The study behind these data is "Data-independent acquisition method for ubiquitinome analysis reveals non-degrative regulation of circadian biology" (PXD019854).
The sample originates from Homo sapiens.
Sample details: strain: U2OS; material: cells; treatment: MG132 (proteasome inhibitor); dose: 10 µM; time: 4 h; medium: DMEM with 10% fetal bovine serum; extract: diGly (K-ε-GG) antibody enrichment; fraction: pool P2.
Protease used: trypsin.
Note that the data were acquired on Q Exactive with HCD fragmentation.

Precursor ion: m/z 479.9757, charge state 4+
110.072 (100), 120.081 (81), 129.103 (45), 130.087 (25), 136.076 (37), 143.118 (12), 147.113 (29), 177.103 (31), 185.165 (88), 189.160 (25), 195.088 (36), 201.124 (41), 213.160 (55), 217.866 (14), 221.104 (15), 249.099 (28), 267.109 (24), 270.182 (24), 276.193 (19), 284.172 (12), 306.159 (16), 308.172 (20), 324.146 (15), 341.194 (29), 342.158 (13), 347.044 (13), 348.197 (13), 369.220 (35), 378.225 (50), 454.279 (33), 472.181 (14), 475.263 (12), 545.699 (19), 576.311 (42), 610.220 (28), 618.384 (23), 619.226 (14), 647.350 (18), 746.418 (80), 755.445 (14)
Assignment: EHC[+57.0215]YSFHM[+15.9949]ELLLGHK
ID confidence: 0.90
PTMs: carbamidomethylation on C3 and oxidation on M8
Elemental formula: C85H125N23O24S2
Calculated mass: 1915.8709 Da
Precursor mass error: +1.4 ppm
Matched intensity: 43%
Bond coverage: 6 of 14
Neutral mass: 1915.874 Da
Order taken from the database: E1-H2, C3-E9
Peak assignments:
m/z 110.072: imm H
m/z 120.081: imm F
m/z 129.103: y1-H2O
m/z 136.076: imm Y
m/z 454.279: y4
m/z 147.113: y1
m/z 341.194: y3
m/z 610.220: b9-H2O²⁺
m/z 249.099: b2-H2O
m/z 130.087: y1-NH3
m/z 267.109: b2
m/z 308.172: int. LGH
m/z 545.699: b8-H2O²⁺
m/z 472.181: b7-H2O²⁺
m/z 619.226: b9²⁺
m/z 284.172: y2